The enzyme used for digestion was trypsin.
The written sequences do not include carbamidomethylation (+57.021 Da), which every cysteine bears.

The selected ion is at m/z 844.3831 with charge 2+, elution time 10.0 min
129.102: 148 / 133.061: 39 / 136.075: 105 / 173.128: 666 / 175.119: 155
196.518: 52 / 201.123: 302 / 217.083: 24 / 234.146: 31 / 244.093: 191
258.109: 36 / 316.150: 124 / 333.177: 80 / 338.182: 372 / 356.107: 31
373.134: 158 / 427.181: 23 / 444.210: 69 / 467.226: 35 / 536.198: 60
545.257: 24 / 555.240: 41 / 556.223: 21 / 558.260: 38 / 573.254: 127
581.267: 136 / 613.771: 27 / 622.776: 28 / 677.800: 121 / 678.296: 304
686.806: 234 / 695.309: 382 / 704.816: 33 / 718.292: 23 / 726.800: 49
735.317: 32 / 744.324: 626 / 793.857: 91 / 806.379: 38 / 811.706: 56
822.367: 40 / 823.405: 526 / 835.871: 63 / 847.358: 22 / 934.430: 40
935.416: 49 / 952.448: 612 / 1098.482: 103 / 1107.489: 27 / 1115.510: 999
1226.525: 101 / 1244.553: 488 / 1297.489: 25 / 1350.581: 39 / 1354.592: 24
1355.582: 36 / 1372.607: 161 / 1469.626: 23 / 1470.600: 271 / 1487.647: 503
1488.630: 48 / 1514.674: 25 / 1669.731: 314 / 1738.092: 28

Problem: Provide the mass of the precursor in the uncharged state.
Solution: It comes to 1686.752 Da, via (m/z − 1.00728) × 2.

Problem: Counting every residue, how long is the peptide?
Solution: 13 residues in total.

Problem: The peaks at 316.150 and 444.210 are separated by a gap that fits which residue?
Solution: Gap of 128.060 observed, consistent with residue mass 128.059 for glutamine (Q).

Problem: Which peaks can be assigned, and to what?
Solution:
* 136.08 = imm Y
* 173.13 = a2
* 175.12 = y1
* 201.12 = b2
* 244.09 = int(DQ)
* 258.11 = int(QE)
* 316.15 = b3
* 338.18 = y2
* 373.13 = int(DQE)
* 427.18 = b4-NH3
* 444.21 = b4
* 467.23 = y3
* 536.20 = int(DQEY)
* 545.26 = a5
* 555.24 = b5-H2O
* 556.22 = b5-NH3
* 558.26 = y8^2+
* 573.25 = b5
* 581.27 = y4
* 613.77 = y9-H2O^2+
* 622.78 = y9^2+
* 677.80 = y10-H2O^2+
* 686.81 = y10^2+
* 695.31 = y5
* 735.32 = y11-H2O^2+
* 744.32 = y11^2+
* 793.86 = y12^2+
* 806.38 = y6-NH3
* 823.41 = y6
* 835.87 = precursor-NH3^2+
* 934.43 = y7-H2O
* 935.42 = y7-NH3
* 952.45 = y7
* 1098.48 = y8-NH3
* 1107.49 = b9
* 1115.51 = y8
* 1244.55 = y9
* 1350.58 = b11
* 1354.59 = y10-H2O
* 1355.58 = y10-NH3
* 1372.61 = y10
* 1469.63 = y11-H2O
* 1470.60 = y11-NH3
* 1487.65 = y11

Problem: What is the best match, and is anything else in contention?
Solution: TVDQEYEKNNEYR, 0.99

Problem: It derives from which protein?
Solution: Coatomer subunit beta (SMACR_07343, A0A8S8ZH61), residues 364 to 376.